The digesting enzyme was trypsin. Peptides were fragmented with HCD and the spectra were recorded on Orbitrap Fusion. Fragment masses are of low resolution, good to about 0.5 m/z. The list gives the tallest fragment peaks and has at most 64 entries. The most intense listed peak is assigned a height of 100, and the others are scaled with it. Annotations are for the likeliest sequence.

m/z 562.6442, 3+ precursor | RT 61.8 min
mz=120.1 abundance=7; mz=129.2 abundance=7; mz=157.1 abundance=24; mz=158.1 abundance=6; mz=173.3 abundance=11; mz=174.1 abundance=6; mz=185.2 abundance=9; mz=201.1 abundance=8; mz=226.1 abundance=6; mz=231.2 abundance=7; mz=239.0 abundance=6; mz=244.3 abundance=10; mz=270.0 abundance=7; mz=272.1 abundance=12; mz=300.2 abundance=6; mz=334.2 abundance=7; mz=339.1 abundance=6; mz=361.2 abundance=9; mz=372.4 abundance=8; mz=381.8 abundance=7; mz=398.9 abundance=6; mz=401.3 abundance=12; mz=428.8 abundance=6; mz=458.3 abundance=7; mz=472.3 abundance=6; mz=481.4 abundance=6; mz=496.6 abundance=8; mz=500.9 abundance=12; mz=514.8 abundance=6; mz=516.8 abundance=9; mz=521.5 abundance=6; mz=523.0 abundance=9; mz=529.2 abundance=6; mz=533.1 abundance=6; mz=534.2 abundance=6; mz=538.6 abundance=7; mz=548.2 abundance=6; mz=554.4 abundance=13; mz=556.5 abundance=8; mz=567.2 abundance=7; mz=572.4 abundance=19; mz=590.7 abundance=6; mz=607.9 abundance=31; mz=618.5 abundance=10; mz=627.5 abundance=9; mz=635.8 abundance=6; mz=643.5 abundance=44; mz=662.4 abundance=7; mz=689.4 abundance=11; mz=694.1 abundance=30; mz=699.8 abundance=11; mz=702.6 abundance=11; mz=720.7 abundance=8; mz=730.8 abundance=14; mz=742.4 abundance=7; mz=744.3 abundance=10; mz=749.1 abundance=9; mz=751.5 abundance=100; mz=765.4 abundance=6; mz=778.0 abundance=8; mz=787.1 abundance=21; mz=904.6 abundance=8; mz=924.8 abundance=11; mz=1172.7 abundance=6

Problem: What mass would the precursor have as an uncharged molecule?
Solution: 1684.911 Da, obtained as 3 × (m/z − 1.00728).

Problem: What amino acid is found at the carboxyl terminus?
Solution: Arginine, symbol R.

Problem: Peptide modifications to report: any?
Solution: Negative.

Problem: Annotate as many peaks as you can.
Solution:
572.4  y10^2+
607.9  y11^2+ +A
694.1  y13^2+ +TA
751.5  y14^2+ +D
787.1  y15^2+ +A
185.2  b2 +LA
300.2  b3 +D
472.3  b5 +TA
699.8  b14^2+
157.1  a2 or y1-H2O
201.1  y3^2+ or b4^2+
272.1  a3 or b6^2+
401.3  y3 or b4
643.5  y12^2+ or b13^2+

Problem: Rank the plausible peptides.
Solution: LADTAATEAGLRDLIR [0.99]

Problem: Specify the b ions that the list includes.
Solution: b2, b3, b5 and b14.

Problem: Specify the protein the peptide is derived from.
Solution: ABC transporter ATP-binding protein/permease (KEC54_25630, A0AAX3WG04), residues 217 to 232.

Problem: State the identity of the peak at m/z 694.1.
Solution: m/z: 694.1 | Ion: y13^2+ | Description: the last 13 residues (TAATEAGLRDLIR), charge 2+

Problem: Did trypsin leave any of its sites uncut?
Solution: No cut occurred after R12, so the count is 1.